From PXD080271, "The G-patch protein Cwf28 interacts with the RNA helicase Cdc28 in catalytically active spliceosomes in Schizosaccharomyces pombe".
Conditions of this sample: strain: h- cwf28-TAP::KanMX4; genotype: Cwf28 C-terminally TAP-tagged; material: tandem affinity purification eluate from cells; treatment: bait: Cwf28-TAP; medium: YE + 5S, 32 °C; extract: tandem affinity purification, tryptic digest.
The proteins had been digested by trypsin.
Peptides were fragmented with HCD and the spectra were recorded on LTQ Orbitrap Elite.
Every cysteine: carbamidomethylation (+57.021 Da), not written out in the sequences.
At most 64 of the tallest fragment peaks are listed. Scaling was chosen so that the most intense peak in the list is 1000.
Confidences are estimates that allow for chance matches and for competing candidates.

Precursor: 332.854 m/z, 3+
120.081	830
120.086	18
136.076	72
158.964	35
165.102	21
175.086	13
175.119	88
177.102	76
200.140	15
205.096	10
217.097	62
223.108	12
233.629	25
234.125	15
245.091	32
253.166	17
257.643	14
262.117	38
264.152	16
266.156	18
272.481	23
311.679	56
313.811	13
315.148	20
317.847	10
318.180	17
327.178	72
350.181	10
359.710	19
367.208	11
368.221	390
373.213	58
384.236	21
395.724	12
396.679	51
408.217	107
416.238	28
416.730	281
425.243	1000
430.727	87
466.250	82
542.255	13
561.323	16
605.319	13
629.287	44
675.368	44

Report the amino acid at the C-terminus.
Arginine (R).

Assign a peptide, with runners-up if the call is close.
- FNIRPGHR | near certain

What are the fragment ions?
175.12 = y1; 466.25 = y4; 233.63 = y4 2+; 311.68 = y5 2+; 368.22 = y6 2+; 425.24 = y7 2+; 262.12 = b2; 266.16 = b4 2+; 605.32 = y5-NH3; 359.71 = y6-NH3 2+; 416.73 = y7-NH3 2+; 245.09 = b2-NH3; 257.64 = b4-NH3 2+; 234.13 = a2; 327.18 = precursor-NH3 3+; 384.24 = int NIR; 120.08 = imm. F

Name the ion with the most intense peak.
The peak at m/z 425.243 is the ion y7 2+, which here means the last 7 residues (NIRPGHR), charge 2+.

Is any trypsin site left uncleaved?
None were missed.

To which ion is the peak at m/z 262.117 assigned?
The peak at m/z 262.117 is b2: the first 2 residues (FN), charge 1+.

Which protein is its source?
Pre-mRNA-splicing factor cwf26 (cwf26, O94417), residues 263 to 270.